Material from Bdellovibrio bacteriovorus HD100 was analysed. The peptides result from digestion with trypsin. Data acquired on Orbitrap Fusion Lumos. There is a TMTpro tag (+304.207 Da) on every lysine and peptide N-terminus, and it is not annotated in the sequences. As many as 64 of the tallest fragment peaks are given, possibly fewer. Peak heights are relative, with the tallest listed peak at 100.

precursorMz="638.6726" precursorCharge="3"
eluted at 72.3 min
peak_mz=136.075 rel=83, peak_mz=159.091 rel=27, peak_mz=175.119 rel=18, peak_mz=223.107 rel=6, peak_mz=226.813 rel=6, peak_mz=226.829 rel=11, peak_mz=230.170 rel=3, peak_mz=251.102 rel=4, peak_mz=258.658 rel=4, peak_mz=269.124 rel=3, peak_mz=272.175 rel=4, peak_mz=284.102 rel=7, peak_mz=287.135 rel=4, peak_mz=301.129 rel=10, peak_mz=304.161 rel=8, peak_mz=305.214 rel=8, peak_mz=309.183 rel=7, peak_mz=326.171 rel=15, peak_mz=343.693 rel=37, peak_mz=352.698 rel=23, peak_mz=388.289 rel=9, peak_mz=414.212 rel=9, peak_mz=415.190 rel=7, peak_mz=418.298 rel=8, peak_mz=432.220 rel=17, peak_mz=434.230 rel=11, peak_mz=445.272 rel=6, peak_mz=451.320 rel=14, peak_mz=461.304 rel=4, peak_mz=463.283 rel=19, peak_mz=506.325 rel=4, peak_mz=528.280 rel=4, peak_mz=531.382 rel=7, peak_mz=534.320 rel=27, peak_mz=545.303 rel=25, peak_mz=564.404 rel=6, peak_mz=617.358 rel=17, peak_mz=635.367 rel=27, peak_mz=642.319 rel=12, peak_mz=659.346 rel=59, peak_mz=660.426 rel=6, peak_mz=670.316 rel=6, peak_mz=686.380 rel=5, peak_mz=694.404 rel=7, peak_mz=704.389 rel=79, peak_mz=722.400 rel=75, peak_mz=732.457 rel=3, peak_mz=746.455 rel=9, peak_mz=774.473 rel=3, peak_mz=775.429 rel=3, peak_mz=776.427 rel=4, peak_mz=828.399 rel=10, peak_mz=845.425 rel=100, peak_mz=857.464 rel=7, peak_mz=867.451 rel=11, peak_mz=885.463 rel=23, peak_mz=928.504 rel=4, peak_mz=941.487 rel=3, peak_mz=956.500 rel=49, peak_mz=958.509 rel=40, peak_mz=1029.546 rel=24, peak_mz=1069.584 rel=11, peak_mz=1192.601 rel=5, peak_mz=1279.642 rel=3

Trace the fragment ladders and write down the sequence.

The 3+ precursor at m/z 638.6726 corresponds to a neutral mass of 1912.996 Da.

y series read C-terminus first; origin at water plus a proton (19.018):
y1 175.119: +156.101 = R
y2 304.161: +129.042 = E
y3 432.220: +128.059 = Q
y4 545.303: +113.083 = L/I
y5 659.346: +114.043 = N
y6 845.425: +186.079 = W
y7 958.509: +113.084 = L/I
y8 1029.546: +71.037 = A
y9 1192.601: +163.055 = Y
y10 1279.642: +87.041 = S
What remains between the final y ion and the whole peptide (MH+)? 634.36 = an open gap

b ladder as read from the N-terminus, with a proton (1.007) as the base:
b2 463.283: +462.276 = a mass that would fit A + S, or G + T, after taking off the terminal +304.21
b3 534.320: +71.037 = A
b4 635.367: +101.047 = T
b5 722.400: +87.033 = S
b6 885.463: +163.063 = Y
b7 956.500: +71.037 = A
b8 1069.584: +113.084 = L/I

Result: [gap 462.276]ATSYALWNLQER, incomplete where a mass is shown. Each L may be isoleucine.

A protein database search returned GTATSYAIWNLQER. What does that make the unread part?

[+304.2071]-GT accounts for the 462.276 gap (calc. 462.276).
Peptide mass: 1912.997 Da (calculated).

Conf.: 99%
Annotation: {"136.075": "immonium Y", "159.091": "immonium W", "175.119": "y1", "223.107": "int. SY-28", "251.102": "int. SY", "287.135": "y2-17", "301.129": "int. WN", "304.161": "y2", "305.214": "tag ion", "414.212": "y3-18", "415.190": "y3-17", "432.220": "y3", "445.272": "b2-18", "463.283": "b2", "506.325": "a3", "528.280": "y4-17", "534.320": "b3", "545.303": "y4", "617.358": "b4-18", "635.367": "b4", "642.319": "y5-17", "659.346": "y5", "694.404": "a5", "704.389": "b5-18", "722.400": "b5", "828.399": "y6-17", "845.425": "y6", "857.464": "a6", "867.451": "b6-18", "885.463": "b6", "928.504": "a7", "941.487": "y7-17", "956.500": "b7", "958.509": "y7", "1029.546": "y8", "1069.584": "b8", "1192.601": "y9", "1279.642": "y10"}